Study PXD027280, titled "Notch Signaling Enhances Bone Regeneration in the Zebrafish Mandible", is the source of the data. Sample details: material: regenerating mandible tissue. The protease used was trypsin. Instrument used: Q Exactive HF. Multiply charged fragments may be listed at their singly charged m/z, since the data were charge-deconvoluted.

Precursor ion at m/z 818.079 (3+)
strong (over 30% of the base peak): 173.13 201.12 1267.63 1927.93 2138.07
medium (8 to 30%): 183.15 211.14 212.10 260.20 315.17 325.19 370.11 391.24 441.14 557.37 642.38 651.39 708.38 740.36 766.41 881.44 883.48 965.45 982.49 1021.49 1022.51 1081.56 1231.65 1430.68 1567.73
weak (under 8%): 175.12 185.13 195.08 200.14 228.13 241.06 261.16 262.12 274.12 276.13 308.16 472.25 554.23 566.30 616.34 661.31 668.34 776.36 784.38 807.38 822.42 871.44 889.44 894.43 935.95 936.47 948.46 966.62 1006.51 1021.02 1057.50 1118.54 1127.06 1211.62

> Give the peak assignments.
173.13 -> a2, 183.15 -> int. PL-CO, 200.14 -> int. IN-CO, 201.12 -> b2, 211.14 -> int. PL, 212.10 -> int. NP, 228.13 -> int. IN, 260.20 -> y2, 261.16 -> int. FL, 262.12 -> int. GGF, 315.17 -> b3, 325.19 -> int. INP, 391.24 -> y3, 472.25 -> int. PLGGF, 651.39 -> y5, 766.41 -> y6, 784.38 -> y13²⁺, 881.44 -> y7, 935.95 -> y16²⁺, 965.45 -> y8-NH3, 982.49 -> y8, 1021.02 -> y18²⁺, 1022.51 -> b19-H2O²⁺, 1081.56 -> y9, 1267.63 -> y11, 1430.68 -> y12, 1567.73 -> y13, 1927.93 -> y17, 2138.07 -> y19

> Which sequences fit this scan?
#1 SINPLGGFVHYGEVTN[Deamidated]DFLMLK: high, 99%

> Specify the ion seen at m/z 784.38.
The m/z 784.38 peak is y13²⁺, meaning the last 13 residues (HYGEVTNDFLMLK), charge 2+.

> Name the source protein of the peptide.
Large ribosomal subunit protein uL3 (rpl3, Q6Q418), residues 313 to 334.

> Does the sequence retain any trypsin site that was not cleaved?
Zero.

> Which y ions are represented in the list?
y2, y3, y5, y6, y7, y8, y9, y11, y12, y13, y16, y17, y18 and y19.